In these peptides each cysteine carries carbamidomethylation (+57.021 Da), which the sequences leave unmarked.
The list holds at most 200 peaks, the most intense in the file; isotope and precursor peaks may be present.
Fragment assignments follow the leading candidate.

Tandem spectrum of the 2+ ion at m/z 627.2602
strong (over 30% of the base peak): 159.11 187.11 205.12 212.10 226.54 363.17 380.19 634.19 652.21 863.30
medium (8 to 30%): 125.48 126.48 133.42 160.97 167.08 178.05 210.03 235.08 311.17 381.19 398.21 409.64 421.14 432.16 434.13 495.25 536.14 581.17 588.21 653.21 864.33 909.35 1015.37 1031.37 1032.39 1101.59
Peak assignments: 205.12 y2 | 235.08 b2 | 421.14 b4 | 581.17 b5 | 652.21 b6 | 863.30 b8 | 187.11 y2-18 | 588.21 b6-64 | 634.19 b6-18 | 212.10 int(PN) | 311.17 int(PNV) | 398.21 int(PNVS) | 653.21 b6 isotope
Peptide: M[Oxidation]SGECAPNVSVS
Certainty: 0.99
Other candidates: none close
Cleavages seen: 6 of 11
Precursor neutral mass: 1252.506 Da
Order not shown by the fragments: M1-S2, G3-E4, P7-N8, V9-S10, V11-S12

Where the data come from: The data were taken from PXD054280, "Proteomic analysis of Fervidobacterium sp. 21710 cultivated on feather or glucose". The sample: organism: Fervidobacterium sp; strain: DSM 21710; genome: CP126500. Digestion was done with trypsin. Spectra from Orbitrap Exploris 480.